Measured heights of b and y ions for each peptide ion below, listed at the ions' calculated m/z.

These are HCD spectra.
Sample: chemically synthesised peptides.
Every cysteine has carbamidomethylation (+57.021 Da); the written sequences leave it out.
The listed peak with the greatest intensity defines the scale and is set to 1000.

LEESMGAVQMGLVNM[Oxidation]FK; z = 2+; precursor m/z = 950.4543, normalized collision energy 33
147.113 | 108 y1
243.134 | 1000 b2
294.181 | 166 y2
372.177 | 268 b3
459.209 | 181 b4
542.270 | 17 y9(2+)
555.260 | 649 y4
647.271 | 46 b6
654.328 | 337 y5
718.308 | 126 b7
767.412 | 107 y6
817.376 | 64 b8
824.433 | 578 y7
945.435 | 20 b9
955.474 | 368 y8
1083.533 | 356 y9
1133.497 | 16 b11
1182.601 | 294 y10
1253.638 | 111 y11
1310.660 | 323 y12
1441.700 | 75 y13
1528.732 | 43 y14
1657.775 | 21 y15

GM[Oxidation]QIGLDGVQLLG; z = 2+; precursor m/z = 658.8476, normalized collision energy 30
189.123 | 994 y2
205.064 | 346 b2
302.207 | 129 y3
333.123 | 988 b3
430.266 | 182 y4
446.207 | 779 b4
503.228 | 107 b5
616.312 | 375 b6
731.339 | 163 b7
788.361 | 319 b8
887.429 | 521 b9
1015.488 | 1000 b10
1128.572 | 486 b11

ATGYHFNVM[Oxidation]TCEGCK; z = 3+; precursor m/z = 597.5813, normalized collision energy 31
147.113 | 200 y1
173.092 | 251 b2
307.143 | 127 y2
327.123 | 43 y5(2+)
364.165 | 383 y3
377.647 | 20 y6(2+)
445.711 | 63 b8(2+)
451.164 | 73 y7(2+)
493.208 | 279 y4
530.236 | 100 b5
653.238 | 530 y5
677.304 | 105 b6
699.784 | 224 y11(2+)
754.286 | 1000 y6
791.347 | 430 b7
809.826 | 456 y13(2+)
860.350 | 153 y14(2+)
890.416 | 482 b8
901.321 | 282 y7
1000.390 | 38 y8
1037.451 | 34 b9
1114.433 | 125 y9
1261.501 | 94 y10

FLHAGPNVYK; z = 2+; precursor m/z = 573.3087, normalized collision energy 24
147.113 | 47 y1
261.160 | 30 b2
310.176 | 65 y2
369.190 | 2 b7(2+)
398.219 | 185 b3
409.245 | 8 y3
418.724 | 15 b8(2+)
443.233 | 1000 y8(2+)
469.256 | 84 b4
499.775 | 82 y9(2+)
523.287 | 1 y4
526.277 | 21 b5
620.340 | 26 y5
677.362 | 148 y6
737.373 | 12 b7
748.399 | 188 y7
836.441 | 57 b8
885.458 | 83 y8
998.542 | 2 y9
999.505 | 34 b9

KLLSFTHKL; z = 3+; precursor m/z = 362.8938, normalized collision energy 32
132.102 | 144 y1
199.132 | 126 y3(2+)
242.186 | 137 b2
249.655 | 102 y4(2+)
260.197 | 991 y2
323.190 | 63 y5(2+)
355.270 | 140 b3
366.706 | 87 y6(2+)
397.256 | 1000 y3
442.302 | 284 b4
498.303 | 436 y4
589.371 | 100 b5
645.372 | 259 y5
732.404 | 839 y6
827.477 | 113 b7
845.488 | 265 y7

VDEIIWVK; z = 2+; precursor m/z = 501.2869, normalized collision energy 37
147.113 | 446 y1
215.103 | 802 b2
246.181 | 606 y2
273.176 | 27 y4(2+)
344.145 | 289 b3
432.261 | 1000 y3
457.229 | 54 b4
545.345 | 514 y4
570.313 | 16 b5
658.429 | 188 y5
756.393 | 45 b6
787.471 | 244 y6
902.498 | 333 y7

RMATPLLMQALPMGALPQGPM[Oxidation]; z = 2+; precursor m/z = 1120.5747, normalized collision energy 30
166.053 | 25 y1
263.106 | 236 y2
288.149 | 3 b2
320.127 | 376 y3
359.186 | 10 b3
448.186 | 30 y4
460.234 | 41 b4
545.239 | 1000 y5
557.299 | 29 b10(2+)
613.841 | 8 b11(2+)
658.323 | 69 y6
662.367 | 3 b12(2+)
670.370 | 20 b6
783.455 | 41 b7
786.381 | 6 y8
791.917 | 7 b15(2+)
848.459 | 3 b16(2+)
914.495 | 37 b8
917.422 | 3 y9
1014.475 | 118 y10
1042.554 | 28 b9
1113.591 | 44 b10
1127.559 | 12 y11
1226.675 | 216 b11
1323.728 | 3 b12
1454.768 | 17 b13
1511.790 | 7 b14
1582.827 | 30 b15
1695.911 | 178 b16
1921.022 | 15 b18